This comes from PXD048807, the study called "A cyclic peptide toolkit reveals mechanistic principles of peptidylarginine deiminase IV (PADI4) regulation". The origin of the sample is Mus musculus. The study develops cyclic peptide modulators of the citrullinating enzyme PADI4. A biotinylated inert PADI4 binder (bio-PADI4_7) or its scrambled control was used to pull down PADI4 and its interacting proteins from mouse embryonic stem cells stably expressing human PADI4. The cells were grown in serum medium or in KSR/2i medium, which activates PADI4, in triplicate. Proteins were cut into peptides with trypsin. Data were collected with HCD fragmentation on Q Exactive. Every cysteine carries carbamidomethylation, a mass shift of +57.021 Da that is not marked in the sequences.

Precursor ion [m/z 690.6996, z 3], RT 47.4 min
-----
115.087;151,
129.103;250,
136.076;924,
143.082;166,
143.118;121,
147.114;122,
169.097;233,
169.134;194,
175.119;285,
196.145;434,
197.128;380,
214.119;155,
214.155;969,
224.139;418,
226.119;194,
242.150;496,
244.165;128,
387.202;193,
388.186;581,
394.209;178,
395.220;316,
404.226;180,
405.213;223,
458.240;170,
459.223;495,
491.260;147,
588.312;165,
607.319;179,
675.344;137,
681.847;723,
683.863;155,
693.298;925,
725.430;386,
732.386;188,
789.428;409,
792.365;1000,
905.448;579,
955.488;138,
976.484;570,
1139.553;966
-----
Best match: AAAPAPQPPPGPAASPGSLLM[+15.9949]R, very likely
Modified residues: oxidation on M21; Chemical formula: C91H148N26O27S; Calculated monoisotopic mass: 2069.0728 Da; Error: +2.0 ppm; Matched intensity: 17%; Backbone bonds with an ion: 6 of 21; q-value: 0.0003; Protein: E3 ubiquitin-protein ligase TRIM71 (Trim71, Q1PSW8); Location: 160-181; Observed mass: 2069.077 Da
Fragment matches: 175.119 -> y1; 789.428 -> y7; 395.220 -> y7 2+; 683.863 -> y14 2+; 732.386 -> y15 2+; 143.082 -> b2; 214.119 -> b3; 607.319 -> b7; 675.344 -> y6-NH3; 725.430 -> y7-CH4SO; 115.087 -> a2